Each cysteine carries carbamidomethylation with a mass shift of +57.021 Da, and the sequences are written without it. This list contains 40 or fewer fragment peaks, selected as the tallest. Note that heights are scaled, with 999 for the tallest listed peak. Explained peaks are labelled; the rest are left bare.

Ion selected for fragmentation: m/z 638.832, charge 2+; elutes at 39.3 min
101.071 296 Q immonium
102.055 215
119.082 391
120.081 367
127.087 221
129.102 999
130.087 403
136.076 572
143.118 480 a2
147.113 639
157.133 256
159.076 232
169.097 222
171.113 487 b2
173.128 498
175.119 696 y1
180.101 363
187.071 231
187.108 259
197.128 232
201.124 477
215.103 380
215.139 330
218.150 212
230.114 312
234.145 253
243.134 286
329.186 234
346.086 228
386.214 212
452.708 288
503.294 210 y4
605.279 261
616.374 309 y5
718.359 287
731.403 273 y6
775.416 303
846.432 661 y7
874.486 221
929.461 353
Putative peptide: VALM[+15.9949]DDLTVQR
Probability correct: 99%
Modified residues: oxidation on M4 | Formula: C53H93N15O19S | Calculated mass: 1275.6493 Da | From protein: Uncharacterized protein (PTTT1_LOCUS32557, A0A8J9SCN6) | Position in protein: 313-323 | Observed mass: 1275.649 Da | Order not fixed by the main ion series: V1-A2, L3-M4, T8-Q10

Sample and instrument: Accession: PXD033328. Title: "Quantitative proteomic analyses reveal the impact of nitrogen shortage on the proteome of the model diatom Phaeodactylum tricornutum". The sample is from Phaeodactylum tricornutum. Sample details: strain: Pt1 CCMP2561; material: cells; time: 7 days. The peptides result from digestion with trypsin. Measured on Q Exactive HF (HCD).